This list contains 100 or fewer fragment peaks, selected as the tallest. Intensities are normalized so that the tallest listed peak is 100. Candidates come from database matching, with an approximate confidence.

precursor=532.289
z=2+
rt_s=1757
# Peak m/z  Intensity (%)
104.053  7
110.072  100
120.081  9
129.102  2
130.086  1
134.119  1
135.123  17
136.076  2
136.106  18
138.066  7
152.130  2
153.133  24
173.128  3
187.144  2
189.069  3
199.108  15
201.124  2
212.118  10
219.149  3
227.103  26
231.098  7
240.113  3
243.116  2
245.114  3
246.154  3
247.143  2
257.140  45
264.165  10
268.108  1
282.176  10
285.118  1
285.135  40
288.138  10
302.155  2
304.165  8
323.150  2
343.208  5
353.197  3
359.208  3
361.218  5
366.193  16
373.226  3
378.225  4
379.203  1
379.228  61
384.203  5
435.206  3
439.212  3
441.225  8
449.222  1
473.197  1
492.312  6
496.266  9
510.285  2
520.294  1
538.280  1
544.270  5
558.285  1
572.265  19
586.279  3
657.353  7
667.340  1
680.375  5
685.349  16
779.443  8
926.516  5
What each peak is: y1 at 153.133 | y2 at 282.176 | y3 at 379.228 | y4 at 492.312 | y6 at 680.375 | y7 at 779.443 | y8 at 926.516 | b2 at 285.135 | b3 at 384.203 | b4 at 441.225 | b5 at 572.265 | b6 at 685.349 | y1-H2O at 135.123 | y1-NH3 at 136.106 | y2-H2O at 264.165 | y3-H2O at 361.218 | b3-H2O at 366.193 | b6-H2O at 667.340 | a2 at 257.140 | a5 at 544.270 | a6 at 657.353 | GM internal at 189.069 | PE-CO internal at 199.108 | FV-CO internal at 219.149 | PE internal at 227.103 | FV internal at 247.143 | VGM internal at 288.138 | GML internal at 302.155 | FVG internal at 304.165 | FVGM internal at 435.206 | imm M at 104.053 | imm H at 110.072 | imm F at 120.081
Candidate sequences:
#1 HFVGMLPEK[Label:13C(6)] (prob. 0.99)
Mods: a heavy SILAC label on K9 | Chemical formula: C43[13C]6H76N12O12S | Backbone bonds with an ion: 8 of 8 | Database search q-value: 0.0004 | Taxon: Mus musculus | Order not fixed by the main ion series: none

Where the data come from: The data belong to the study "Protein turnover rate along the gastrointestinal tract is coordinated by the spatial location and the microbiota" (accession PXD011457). The analysed material came from Mus musculus. Sample conditions: treatment: germ-free. The protease here was trypsin. Fragmentation type: HCD.